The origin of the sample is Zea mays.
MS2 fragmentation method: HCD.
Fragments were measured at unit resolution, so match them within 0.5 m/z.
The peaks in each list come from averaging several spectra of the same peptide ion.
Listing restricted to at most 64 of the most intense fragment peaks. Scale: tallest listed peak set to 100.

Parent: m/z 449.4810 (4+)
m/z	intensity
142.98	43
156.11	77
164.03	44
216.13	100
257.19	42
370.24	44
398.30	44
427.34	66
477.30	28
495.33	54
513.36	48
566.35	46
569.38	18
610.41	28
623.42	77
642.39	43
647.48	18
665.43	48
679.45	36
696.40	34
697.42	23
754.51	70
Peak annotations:
mz,ion
754.51,y6
216.13,b2
642.39,b11++
ID: SQEEIFHGLIEDIHK
Estimated probability: 0.90
Lower-ranked matches: none close
Formula: C80H123N21O26
Explained intensity: 21%
Bonds covered: 3 of 14
Protein's organism: Zea mays
Stretches of unproven order: S1-Q2, E3-L9, I10-E11, D12-K15